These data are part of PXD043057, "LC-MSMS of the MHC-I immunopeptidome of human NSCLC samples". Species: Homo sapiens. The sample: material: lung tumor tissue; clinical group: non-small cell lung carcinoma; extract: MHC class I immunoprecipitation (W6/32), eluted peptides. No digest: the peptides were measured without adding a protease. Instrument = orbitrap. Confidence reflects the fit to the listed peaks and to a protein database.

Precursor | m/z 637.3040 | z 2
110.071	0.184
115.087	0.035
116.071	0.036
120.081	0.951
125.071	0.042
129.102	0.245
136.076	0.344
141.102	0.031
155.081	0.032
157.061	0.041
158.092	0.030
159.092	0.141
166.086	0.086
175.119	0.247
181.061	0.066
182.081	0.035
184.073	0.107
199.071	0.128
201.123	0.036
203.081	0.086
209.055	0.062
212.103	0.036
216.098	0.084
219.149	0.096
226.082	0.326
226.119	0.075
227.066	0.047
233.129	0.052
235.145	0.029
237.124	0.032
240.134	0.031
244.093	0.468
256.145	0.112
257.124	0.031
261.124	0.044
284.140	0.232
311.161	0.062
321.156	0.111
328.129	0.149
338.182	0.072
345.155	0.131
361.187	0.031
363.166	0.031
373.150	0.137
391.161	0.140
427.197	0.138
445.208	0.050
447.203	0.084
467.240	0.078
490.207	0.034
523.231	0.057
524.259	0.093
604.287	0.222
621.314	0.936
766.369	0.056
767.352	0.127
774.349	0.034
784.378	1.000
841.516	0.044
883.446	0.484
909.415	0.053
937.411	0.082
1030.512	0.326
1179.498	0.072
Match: ENFVYPWYR
Reliability: secure
PTMs: none; Molecular formula: C63H80N14O15; Calculated monoisotopic mass: 1272.5928 Da; Precursor error: +0.5 ppm; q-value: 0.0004; Observed mass: 1272.593 Da
Peak assignments:
m/z 120.081: immonium F
m/z 136.076: immonium Y
m/z 158.092: y1-NH3+
m/z 159.092: immonium W
m/z 175.119: y1+
m/z 216.098: a2+
m/z 226.082: b2-H2O+
m/z 227.066: b2-NH3+
m/z 233.129: internal YP-CO
m/z 244.093: b2+
m/z 256.145: internal PW-CO
m/z 261.124: internal YP
m/z 284.140: internal PW
m/z 311.161: y4++
m/z 321.156: y2-NH3+
m/z 338.182: y2+
m/z 361.187: internal NFV
m/z 363.166: a3+
m/z 373.150: b3-H2O+
m/z 391.161: b3+
m/z 447.203: internal YPW
m/z 524.259: y3+
m/z 604.287: y4-NH3+
m/z 621.314: y4+
m/z 767.352: y5-NH3+
m/z 784.378: y5+
m/z 883.446: y6+
m/z 1030.512: y7+